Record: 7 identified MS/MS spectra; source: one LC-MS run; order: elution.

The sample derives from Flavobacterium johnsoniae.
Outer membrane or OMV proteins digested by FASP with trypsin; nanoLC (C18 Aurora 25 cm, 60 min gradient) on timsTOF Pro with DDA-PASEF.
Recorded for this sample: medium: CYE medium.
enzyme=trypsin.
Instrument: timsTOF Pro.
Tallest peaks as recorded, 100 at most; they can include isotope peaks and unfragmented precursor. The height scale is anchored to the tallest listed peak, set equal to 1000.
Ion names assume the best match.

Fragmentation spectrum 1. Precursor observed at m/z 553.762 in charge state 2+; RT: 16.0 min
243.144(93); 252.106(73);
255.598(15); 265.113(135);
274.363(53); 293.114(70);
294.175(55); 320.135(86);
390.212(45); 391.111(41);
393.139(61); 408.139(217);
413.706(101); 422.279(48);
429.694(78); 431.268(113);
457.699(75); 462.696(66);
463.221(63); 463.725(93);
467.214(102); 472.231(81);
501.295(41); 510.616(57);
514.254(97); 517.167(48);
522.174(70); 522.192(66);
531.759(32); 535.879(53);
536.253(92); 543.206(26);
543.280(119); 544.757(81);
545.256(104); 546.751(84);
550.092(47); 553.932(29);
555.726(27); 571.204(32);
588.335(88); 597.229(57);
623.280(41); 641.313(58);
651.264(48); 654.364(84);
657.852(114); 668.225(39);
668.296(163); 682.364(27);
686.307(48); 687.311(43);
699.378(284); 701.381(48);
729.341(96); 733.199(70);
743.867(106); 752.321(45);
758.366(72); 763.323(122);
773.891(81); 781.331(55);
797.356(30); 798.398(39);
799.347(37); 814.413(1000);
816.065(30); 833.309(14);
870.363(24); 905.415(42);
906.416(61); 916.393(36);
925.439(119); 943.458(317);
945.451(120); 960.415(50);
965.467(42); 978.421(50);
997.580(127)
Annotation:
422.279	y3+
699.378	y5+
814.413	y6+
943.458	y7+
472.231	y7++
293.114	b2+
408.139	b3+
571.204	b4+
960.415	b7+
682.364	y5-NH3+
925.439	y7-H2O+
463.221	y7-H2O++
463.725	y7-NH3++
668.225	b5-NH3+
544.757	precursor-H2O++
545.256	precursor-NH3++
390.212	internal-NKF
393.139	internal-DYN
Likeliest peptide: YEDYNKFK
Confidence: very high
Modified residues: none; Formula: C52H71N11O16; Calculated monoisotopic mass: 1105.5080 Da; Residues the ladder does not order: K6-F7

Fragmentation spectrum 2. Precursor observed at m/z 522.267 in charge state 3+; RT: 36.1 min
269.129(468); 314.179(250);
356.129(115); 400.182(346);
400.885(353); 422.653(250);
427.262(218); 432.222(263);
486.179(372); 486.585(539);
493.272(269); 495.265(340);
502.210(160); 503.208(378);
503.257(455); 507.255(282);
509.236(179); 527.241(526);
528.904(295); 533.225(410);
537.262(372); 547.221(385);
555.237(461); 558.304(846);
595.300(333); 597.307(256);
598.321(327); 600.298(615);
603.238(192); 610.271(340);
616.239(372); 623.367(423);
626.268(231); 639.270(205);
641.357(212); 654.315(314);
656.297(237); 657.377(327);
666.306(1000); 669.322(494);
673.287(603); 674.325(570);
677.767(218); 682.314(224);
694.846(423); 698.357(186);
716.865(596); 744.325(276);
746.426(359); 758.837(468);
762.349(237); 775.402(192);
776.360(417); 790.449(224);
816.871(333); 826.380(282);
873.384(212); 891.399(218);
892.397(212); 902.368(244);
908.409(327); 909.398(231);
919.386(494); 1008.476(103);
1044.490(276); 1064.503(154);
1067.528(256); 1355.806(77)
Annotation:
666.306	y5+
908.409	y7+
314.179	b3+
427.262	b4+
558.304	b5+
657.377	b6+
502.210	y4-NH3+
776.360	y6-H2O+
891.399	y7-NH3+
892.397	y7-NH3+ isotope
Likeliest peptide: KNALMVNQFQDEK
Confidence: high
Modified residues: none; Formula: C67H109N19O22S; Calculated monoisotopic mass: 1563.7715 Da; Residues the ladder does not order: K1-A3, N7-Q8, F9-K13

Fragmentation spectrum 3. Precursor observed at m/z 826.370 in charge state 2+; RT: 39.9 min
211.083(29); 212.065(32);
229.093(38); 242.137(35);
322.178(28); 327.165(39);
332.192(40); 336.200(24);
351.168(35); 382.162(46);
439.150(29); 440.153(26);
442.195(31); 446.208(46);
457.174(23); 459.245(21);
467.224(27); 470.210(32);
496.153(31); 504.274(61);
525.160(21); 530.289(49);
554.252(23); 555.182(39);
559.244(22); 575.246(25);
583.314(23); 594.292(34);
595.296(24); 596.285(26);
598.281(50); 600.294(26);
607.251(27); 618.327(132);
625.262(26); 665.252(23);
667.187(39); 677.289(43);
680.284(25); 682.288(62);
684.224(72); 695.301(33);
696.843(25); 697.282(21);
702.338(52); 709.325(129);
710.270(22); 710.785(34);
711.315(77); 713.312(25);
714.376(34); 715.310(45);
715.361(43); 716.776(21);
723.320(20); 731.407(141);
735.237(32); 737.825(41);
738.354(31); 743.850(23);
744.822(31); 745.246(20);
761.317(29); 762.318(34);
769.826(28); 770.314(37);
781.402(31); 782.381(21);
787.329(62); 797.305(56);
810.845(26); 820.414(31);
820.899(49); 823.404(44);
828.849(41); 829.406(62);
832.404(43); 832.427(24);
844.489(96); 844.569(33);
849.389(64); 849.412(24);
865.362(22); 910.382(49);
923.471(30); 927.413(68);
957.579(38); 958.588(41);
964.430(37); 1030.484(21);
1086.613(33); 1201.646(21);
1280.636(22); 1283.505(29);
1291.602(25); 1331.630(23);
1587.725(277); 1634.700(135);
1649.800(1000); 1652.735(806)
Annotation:
459.245	y3+
530.289	y4+
702.338	y6+
849.389	y7+
677.289	y11++
769.826	y13++
446.208	b4+
575.246	b5+
737.825	y13-CH4SO++
761.317	y13-NH3++
Likeliest peptide: IGQM(ox)ENNFGDAHFR
Confidence: high
Modified residues: oxidation on M4; Formula: C70H102N22O23S; Calculated monoisotopic mass: 1650.7209 Da; Residues the ladder does not order: G2-Q3, G9-D10, H12-R14

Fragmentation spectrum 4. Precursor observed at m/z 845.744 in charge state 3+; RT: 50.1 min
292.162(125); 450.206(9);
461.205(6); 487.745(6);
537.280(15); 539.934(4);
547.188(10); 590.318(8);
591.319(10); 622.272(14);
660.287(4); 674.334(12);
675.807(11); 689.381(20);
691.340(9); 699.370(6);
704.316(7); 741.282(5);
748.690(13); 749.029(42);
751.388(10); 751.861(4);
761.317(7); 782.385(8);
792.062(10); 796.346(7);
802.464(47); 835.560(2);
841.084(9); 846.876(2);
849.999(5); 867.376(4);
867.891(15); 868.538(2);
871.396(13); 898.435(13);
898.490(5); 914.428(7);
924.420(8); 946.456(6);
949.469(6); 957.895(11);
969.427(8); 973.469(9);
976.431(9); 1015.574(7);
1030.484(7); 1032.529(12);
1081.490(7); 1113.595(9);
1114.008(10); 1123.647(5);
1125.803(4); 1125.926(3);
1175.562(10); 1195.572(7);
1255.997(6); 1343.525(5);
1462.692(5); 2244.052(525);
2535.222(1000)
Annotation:
590.318	y5+
689.381	y6+
802.464	y7+
1015.574	y9+
674.334	y12++
1462.692	y13+
898.435	y16++
1030.484	y18++
2244.052	y20+
748.690	y20+++
292.162	b2+
487.745	b8++
867.376	b15++
1114.008	y20-NH3++
2535.222	precursor+
Likeliest peptide: YKPSYTPHVDC(cam)GDNVIVINSEK
Confidence: high
Modified residues: carbamidomethylation on C11; Formula: C111H171N29O37S; Calculated monoisotopic mass: 2534.2111 Da; Residues the ladder does not order: Y1-K2, P3-S4, Y5-T6, P7-H8, C11-D13, N14-V15, I18-K22

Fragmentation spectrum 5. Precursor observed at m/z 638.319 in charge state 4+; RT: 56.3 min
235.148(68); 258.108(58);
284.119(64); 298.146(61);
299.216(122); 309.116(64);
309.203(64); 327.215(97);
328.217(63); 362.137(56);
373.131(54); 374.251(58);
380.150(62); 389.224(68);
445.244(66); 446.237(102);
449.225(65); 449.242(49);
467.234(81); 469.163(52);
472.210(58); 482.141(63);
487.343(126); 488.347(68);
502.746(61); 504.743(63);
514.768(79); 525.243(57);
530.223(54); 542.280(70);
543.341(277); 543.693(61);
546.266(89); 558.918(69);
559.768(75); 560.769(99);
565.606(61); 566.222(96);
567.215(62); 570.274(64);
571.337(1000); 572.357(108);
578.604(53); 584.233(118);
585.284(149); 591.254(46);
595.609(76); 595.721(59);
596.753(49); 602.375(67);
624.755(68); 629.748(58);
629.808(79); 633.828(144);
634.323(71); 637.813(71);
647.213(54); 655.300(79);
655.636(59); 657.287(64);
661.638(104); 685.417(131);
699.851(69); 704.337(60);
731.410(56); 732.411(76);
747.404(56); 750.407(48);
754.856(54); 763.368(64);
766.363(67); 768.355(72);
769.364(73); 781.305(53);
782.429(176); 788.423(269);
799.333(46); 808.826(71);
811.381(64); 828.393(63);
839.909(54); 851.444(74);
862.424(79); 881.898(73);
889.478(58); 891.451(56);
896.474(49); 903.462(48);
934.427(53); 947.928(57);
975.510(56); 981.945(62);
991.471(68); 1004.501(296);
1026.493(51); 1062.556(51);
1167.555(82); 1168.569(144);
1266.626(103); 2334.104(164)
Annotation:
374.251	y3+
487.343	y4+
731.410	y6+
788.423	y7+
889.478	y8+
445.244	y8++
1004.501	y9+
502.746	y9++
1167.555	y10+
1266.626	y11+
633.828	y11++
763.368	y13++
327.215	b3+
571.337	b5+
782.429	b7+
896.474	b8+
881.898	b15++
754.856	y13-NH3++
981.945	y17-NH3++
309.203	b3-H2O+
504.743	b9-NH3++
299.216	a3+
543.341	a5+
488.347	y4+ isotope
Likeliest peptide: RAVPFPNNEQMVYDTGEDLKAR
Confidence: very high
Modified residues: none; Formula: C110H172N32O36S; Calculated monoisotopic mass: 2549.2333 Da; Residues the ladder does not order: R1-V3, P4-F5, P6-N7, Q10-M11, E17-D18, K20-R22

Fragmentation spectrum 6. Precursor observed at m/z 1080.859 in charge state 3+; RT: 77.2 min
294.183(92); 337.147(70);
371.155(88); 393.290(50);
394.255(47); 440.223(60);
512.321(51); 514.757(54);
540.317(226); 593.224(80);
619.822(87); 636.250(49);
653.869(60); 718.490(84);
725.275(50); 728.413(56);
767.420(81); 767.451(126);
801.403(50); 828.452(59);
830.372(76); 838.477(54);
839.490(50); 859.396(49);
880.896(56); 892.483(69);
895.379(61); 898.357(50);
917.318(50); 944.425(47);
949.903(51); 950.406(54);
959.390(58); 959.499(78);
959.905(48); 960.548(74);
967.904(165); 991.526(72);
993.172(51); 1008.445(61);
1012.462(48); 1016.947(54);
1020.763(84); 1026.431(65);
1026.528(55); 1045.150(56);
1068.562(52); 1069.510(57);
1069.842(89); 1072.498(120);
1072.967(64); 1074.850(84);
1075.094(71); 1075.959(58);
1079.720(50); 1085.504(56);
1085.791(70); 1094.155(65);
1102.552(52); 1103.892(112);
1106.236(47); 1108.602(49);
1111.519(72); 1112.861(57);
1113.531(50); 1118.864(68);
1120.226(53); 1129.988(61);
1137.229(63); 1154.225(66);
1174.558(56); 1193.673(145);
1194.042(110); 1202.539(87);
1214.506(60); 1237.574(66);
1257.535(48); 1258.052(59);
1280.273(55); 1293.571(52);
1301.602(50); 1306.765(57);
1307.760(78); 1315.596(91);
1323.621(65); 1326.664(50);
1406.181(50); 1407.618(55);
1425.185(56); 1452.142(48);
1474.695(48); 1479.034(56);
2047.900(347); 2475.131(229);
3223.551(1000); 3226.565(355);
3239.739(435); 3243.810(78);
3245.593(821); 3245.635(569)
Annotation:
294.183	y2+
540.317	y4+
767.451	y7+
838.477	y8+
1193.673	y11+
1306.765	y12+
653.869	y12++
892.483	y16++
1406.181	y25++
593.224	b5+
898.357	b8+
1026.431	b9+
1214.506	b11+
967.904	b17++
2047.900	b18+
1237.574	b22++
1301.602	b24++
959.390	b17-NH3++
1072.498	b19-NH3++
1074.850	precursor-H2O+++
1307.760	y12+ isotope
Likeliest peptide: NNSNYFGTQTSDKENSFILNQAGAVFVFK
Confidence: high
Modified residues: none; Formula: C145H214N38O47; Calculated monoisotopic mass: 3239.5524 Da; Residues the ladder does not order: N1-N4, F6-T8, T10-S11, D12-K13, E14-F17, L19-Q21, G23-A24, F26-V27, F28-K29

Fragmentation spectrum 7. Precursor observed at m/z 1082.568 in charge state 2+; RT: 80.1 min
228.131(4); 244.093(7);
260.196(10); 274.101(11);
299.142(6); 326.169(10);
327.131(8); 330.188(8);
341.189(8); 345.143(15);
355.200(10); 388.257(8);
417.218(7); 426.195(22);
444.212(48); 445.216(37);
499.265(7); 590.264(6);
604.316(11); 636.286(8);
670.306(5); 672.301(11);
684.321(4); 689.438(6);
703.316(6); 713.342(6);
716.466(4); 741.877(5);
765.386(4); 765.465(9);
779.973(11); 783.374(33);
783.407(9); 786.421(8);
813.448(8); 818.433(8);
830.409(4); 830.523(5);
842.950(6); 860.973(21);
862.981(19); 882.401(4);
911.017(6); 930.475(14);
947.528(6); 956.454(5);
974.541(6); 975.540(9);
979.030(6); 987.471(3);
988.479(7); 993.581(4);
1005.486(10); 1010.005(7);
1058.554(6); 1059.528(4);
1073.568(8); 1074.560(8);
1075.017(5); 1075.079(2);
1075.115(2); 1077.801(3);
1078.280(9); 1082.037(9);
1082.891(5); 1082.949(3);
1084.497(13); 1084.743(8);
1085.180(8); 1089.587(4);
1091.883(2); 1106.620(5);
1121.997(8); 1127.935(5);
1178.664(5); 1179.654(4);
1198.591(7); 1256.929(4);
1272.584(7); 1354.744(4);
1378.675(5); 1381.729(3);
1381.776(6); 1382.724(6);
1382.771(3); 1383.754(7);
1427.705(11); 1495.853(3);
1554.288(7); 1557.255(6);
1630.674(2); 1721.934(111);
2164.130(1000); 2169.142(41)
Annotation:
260.196	y2+
388.257	y4+
1106.620	y10+
1381.729	y13+
860.973	y16++
974.541	y19++
274.101	b3+
345.143	b4+
444.212	b5+
670.306	b7+
783.374	b8+
930.475	b9+
987.471	b10+
975.540	y9-NH3+
1089.587	y10-NH3+
327.131	b4-H2O+
426.195	b5-H2O+
765.386	b8-H2O+
1073.568	precursor-H2O++
2164.130	precursor+
Likeliest peptide: TDGAVPEIFGANYNTLLAGIK
Confidence: high
Modified residues: none; Formula: C98H154N24O31; Calculated monoisotopic mass: 2163.1212 Da; Residues the ladder does not order: T1-D2, P6-E7, N12-L17, A18-G19, I20-K21